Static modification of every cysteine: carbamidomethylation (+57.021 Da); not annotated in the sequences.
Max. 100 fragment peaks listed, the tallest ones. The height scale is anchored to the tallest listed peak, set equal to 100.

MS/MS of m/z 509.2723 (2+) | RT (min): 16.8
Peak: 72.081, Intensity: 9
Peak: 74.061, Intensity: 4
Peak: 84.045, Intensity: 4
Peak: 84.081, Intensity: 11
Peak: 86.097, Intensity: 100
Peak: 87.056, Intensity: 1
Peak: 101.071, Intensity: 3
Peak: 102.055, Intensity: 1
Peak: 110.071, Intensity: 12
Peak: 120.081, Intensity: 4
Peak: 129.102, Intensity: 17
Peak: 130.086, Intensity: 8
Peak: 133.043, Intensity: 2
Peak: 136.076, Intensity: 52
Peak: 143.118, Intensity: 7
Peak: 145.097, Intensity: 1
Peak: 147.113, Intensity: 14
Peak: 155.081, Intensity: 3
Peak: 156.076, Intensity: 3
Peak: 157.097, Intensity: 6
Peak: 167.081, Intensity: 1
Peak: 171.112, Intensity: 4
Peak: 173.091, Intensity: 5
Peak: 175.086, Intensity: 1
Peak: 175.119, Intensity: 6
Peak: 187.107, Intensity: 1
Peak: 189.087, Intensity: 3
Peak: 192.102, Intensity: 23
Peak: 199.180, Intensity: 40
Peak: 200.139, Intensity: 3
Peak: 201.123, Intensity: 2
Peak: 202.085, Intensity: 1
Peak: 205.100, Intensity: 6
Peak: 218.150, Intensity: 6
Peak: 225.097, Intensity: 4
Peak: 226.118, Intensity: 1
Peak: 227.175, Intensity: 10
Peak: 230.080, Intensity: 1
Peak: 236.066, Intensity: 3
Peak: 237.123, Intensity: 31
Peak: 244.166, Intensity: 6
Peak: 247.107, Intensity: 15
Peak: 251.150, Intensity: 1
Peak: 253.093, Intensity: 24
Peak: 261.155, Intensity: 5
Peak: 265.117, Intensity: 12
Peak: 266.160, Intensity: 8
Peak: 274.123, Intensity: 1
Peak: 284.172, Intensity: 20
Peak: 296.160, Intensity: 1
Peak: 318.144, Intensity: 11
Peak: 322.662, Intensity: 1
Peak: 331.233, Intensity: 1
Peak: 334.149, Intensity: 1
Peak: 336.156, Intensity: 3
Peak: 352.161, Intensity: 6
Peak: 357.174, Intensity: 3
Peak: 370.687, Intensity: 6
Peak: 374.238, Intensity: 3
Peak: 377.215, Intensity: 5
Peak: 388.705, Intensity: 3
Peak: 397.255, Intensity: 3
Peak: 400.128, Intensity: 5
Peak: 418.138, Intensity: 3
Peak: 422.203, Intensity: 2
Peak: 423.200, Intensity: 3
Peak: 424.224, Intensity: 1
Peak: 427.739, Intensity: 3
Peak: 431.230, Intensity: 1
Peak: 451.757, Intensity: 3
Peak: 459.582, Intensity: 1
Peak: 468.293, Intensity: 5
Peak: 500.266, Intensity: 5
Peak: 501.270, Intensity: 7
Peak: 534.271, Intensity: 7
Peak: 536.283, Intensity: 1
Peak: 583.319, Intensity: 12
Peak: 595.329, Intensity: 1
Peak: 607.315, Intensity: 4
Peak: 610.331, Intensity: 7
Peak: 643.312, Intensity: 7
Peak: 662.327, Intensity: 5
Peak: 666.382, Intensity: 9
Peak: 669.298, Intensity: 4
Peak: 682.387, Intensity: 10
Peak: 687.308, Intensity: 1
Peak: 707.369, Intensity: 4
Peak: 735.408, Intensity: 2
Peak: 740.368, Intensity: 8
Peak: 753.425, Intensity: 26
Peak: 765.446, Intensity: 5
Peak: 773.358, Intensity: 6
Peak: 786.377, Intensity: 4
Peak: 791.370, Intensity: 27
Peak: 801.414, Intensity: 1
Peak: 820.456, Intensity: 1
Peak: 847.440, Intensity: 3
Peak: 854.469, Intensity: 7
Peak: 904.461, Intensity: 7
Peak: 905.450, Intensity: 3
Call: YTAVDAIHK
Assignment confidence: very high, 99%
Calculated mass: 1016.5291 Da
Precursor mass error: +0.9 ppm
Protein match: Prolyl-tRNA synthetase (NEZAVI_LOCUS3256, A0A9P0H018)
Position in protein: 506-514
Neutral mass: 1016.530 Da
Peak labels:
- immonium L/I, 86.097
- immonium Y, 136.076
- a2, 237.123
- y7, 753.425
- y2, 284.172
- y1-H2O, 129.102
- b2-H2O, 247.107
- y1, 147.113
- b2, 265.117
- immonium H, 110.071
- y5, 583.319
- b3-H2O, 318.144
- immonium K-NH3, 84.081
- y6, 682.387
- immonium V, 72.081
- y1-NH3, 130.086
- y2-H2O, 266.160
- internal AV-CO, 143.118
- y8, 854.469
- y4, 468.293
- parent-H2O++, 500.266
- internal TA, 173.091
- y7++, 377.215
- immonium T, 74.061
- internal AV, 171.112
- y3, 397.255
- internal AVDA, 357.174
- b3, 336.156
- y8++, 427.739
- internal TA-H2O, 155.081
- y7-H2O, 735.408
- internal TA-CO, 145.097
- internal IH, 251.150

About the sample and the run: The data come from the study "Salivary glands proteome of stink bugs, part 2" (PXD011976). The sample derives from Nezara viridula. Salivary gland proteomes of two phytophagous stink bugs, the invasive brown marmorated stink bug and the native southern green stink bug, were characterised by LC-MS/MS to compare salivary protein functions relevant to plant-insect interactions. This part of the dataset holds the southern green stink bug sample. The sample: material: salivary glands; sex and stage: mature female; extract: soluble protein extract, trypsin digest. Enzyme used for proteolysis: trypsin. Acquisition instrument: Q Exactive Plus.